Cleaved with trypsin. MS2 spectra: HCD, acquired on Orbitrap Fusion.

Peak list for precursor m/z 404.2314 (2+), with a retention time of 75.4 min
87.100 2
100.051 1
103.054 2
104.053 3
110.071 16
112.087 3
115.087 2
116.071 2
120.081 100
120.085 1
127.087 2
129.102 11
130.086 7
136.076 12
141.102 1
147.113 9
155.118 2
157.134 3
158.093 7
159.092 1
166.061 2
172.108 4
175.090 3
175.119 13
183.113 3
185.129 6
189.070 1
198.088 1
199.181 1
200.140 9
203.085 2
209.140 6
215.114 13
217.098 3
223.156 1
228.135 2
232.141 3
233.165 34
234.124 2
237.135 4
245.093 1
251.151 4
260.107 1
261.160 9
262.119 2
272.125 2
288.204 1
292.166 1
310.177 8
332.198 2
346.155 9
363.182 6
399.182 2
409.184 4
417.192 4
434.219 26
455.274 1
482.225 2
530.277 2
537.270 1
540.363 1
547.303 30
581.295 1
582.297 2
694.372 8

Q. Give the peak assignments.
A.
  175.12 y1
  232.14 y2
  363.18 y3
  434.22 y4
  547.30 y5
  694.37 y6
  261.16 b2
  158.09 y1-NH3
  215.11 y2-NH3
  346.16 y3-NH3
  417.19 y4-NH3
  530.28 y5-NH3
  233.17 a2
  157.13 internal IA-CO
  175.09 internal AM-CO
  185.13 internal IA
  189.07 internal MG
  203.09 internal AM
  260.11 internal AMG
  332.20 internal FIA
  104.05 immonium M
  112.09 immonium R-NH3
  120.08 immonium F

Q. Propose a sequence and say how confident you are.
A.
1) LFIAMGR [confident, 99%]

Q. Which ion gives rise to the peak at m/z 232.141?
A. m/z 232.141 is labelled y2, which refers to the last 2 residues (GR), charge 1+.

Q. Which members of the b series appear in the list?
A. b2.

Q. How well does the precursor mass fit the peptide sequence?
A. Against the calculated m/z of 404.2309, the error is +1.2 ppm.